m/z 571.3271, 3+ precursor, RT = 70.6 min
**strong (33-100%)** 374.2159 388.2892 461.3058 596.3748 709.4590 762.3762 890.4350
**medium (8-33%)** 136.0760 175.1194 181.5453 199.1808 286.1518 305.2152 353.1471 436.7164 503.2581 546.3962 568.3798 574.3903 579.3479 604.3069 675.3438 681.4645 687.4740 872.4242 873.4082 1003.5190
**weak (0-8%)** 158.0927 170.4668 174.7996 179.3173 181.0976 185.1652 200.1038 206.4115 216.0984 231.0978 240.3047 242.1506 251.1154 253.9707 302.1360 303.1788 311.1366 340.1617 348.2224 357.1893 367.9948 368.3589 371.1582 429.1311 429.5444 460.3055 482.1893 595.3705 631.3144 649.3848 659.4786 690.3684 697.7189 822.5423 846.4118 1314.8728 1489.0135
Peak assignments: 175.1194 y1 +R; 303.1788 y2 +Q; 374.2159 y3 +A; 503.2581 y4 +E; 604.3069 y5 +T; 675.3438 y6 +A; 762.3762 y7 +S; 890.4350 y8 +Q; 1003.5190 y9 +L; 596.3748 b2 +YK[TMTpro]; 709.4590 b3 +L; 822.5423 b4 +L; 158.0927 y1-NH3; 286.1518 y2-NH3; 357.1893 y3-NH3; 872.4242 y8-H2O; 873.4082 y8-NH3; 436.7164 y8-H2O²⁺; 579.3479 b2-NH3; 568.3798 a2; 681.4645 a3; 200.1038 int. AQ; 216.0984 int. QS; 231.0978 int. TE; 242.1506 int. LQ; 302.1360 int. ATE; 546.3962 int. K[TMTpro]L; 659.4786 int. K[TMTpro]LL; 136.0760 imm. Y; 305.2152 cleaved tag
Candidates, best first:
1) YK[TMTpro]LLQSATEAQR (near certain)
Mods: a TMTpro tag on K2 | Calculated mass: 1710.9589 Da | Mass error: +0.3 ppm | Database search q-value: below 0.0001 | Species: Mus musculus | Order not fixed by the main ion series: Y1-K2

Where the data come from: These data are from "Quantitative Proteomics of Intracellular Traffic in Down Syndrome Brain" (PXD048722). The biological source of the sample is Mus musculus. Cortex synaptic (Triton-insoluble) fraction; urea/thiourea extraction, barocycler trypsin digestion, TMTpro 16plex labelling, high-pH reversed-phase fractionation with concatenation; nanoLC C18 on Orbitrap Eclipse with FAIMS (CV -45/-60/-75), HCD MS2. Experimental condition: strain: Ts65Dn x B6C3F1 offspring; material: cerebral cortex synaptic fraction; extract: Triton-insoluble synaptic fraction. Digestion of the proteins employed trypsin.